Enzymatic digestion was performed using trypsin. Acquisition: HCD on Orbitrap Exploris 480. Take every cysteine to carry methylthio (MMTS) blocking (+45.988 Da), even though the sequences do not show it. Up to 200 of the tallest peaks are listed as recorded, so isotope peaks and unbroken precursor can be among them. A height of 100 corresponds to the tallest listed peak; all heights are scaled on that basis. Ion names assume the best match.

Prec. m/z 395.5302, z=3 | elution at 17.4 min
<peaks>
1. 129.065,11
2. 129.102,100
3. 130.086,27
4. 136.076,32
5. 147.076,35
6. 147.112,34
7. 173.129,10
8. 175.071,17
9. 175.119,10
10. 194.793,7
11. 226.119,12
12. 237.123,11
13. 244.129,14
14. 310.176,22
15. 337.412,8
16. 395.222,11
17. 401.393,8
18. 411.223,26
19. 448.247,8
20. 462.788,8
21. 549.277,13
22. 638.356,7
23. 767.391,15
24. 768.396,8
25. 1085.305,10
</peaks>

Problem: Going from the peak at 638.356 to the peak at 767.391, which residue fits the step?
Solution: They sit 129.035 apart, and that matches glutamate (E) (residue mass 129.043).

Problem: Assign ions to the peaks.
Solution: 147.112 [y1] | 310.176 [y2] | 411.223 [y3] | 638.356 [y5] | 767.391 [y6] | 448.247 [y7 2+] | 549.277 [y9 2+] | 175.071 [b2] | 129.102 [y1-H2O] | 130.086 [y1-NH3] | 147.076 [a2] | 244.129 [int. DK] | 136.076 [Y immonium] | 768.396 [y6 isotope]

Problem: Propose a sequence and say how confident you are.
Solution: {"SSDKEQVTYK": "very high"}

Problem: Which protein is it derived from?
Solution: Auxin transport protein BIG (AXG93_4324s1370, A0A176VZX8), residues 3059 to 3068.

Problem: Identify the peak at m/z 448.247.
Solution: m/z 448.247 is identified as y7 2+, representing the last 7 residues (KEQVTYK), charge 2+.

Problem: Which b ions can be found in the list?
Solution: b2.